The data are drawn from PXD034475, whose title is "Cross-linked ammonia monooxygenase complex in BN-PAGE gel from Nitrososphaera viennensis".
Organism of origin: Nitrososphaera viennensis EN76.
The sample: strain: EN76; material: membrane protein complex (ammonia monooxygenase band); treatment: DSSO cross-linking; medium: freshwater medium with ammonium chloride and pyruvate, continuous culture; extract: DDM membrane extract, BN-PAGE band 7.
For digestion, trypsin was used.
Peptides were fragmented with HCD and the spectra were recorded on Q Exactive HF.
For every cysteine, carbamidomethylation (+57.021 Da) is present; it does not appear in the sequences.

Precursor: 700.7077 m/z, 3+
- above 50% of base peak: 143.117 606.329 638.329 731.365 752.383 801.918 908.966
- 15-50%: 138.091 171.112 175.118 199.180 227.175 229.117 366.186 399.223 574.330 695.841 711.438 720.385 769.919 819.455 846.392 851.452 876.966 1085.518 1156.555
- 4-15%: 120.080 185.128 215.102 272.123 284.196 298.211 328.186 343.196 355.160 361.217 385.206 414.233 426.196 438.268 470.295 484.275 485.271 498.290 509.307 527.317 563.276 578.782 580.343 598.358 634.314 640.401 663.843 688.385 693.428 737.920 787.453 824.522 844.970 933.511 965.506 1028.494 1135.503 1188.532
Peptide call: GIIDVVIDPM[Oxidation]ETRPM[Oxidation]IIR [very likely]
Mods: oxidation on M10 and oxidation on M15
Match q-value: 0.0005
Precursor neutral mass: 2099.101 Da
Order not fixed by the main ion series: G1-I2, P9-I17
Annotation:
| m/z | ion |
|---|---|
| 143.117 | a2+ |
| 171.112 | b2+ |
| 175.118 | y1+ |
| 284.196 | b3+ |
| 328.186 | int. IDV |
| 399.223 | b4+ |
| 470.295 | a5+ |
| 498.290 | b5+ |
| 606.329 | y10-CH4SO++ |
| 638.329 | y10++ |
| 663.843 | y11-CH4SO++ |
| 695.841 | y11++ |
| 720.385 | y12-CH4SO++ |
| 752.383 | y12++ |
| 769.919 | y13-CH4SO++ |
| 801.918 | y13++ |
| 819.455 | y14-CH4SO++ |
| 851.452 | y14++ |
| 876.966 | y15-CH4SO++ |
| 908.966 | y15++ |
| 933.511 | y16-CH4SO++ |
| 965.506 | y16++ |